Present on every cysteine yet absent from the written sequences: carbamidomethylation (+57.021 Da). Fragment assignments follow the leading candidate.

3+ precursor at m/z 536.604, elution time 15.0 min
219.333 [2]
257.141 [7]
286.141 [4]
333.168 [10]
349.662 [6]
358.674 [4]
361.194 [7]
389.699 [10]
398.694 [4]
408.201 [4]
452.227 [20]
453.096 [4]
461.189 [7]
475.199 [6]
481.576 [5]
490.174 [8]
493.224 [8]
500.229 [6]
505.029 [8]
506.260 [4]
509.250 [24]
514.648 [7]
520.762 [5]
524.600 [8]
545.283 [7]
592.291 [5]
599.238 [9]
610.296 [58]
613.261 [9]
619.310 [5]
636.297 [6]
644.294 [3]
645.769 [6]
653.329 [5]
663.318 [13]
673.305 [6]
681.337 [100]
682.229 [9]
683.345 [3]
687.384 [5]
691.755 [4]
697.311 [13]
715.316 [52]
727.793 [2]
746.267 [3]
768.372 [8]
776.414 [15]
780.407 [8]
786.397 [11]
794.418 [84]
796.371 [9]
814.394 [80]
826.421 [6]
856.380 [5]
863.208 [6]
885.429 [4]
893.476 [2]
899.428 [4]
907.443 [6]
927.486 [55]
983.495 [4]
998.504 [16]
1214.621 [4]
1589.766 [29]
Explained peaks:
452.227,y4
509.250,y5 +G
610.296,y6 +T
681.337,y7 +A
794.418,y8 +L
893.476,y9 +V
500.229,b4
715.316,b6 +NT
814.394,b7 +V
927.486,b8 +L
998.504,b9 +A
592.291,y6-H2O
663.318,y7-H2O
776.414,y8-H2O
653.329,y13-H2O^2
697.311,b6-H2O
796.371,b7-H2O
398.694,b7-H2O^2
257.141,a2
786.397,a7
Suggested sequence: FHTNNTVLATGGYGR, 99%
PTMs: none
Formula: C70H106N22O22
Calculated mass: 1606.7852 Da
Matched intensity: 67%
Backbone bonds with an ion: 7 of 14
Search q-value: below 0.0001

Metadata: The biological source of the sample is Phytophthora nicotianae. Conditions of this sample: material: zoospore flagella membrane fraction; time: zoospore stage; medium: V8 liquid medium, then 2% water agar for 7 days, zoospores released in water; extract: membrane-enriched (Mem-PER), SDS-PAGE gel band in-gel tryptic digest. Protein digestion was performed with trypsin. Spectra were acquired on timsTOF Pro.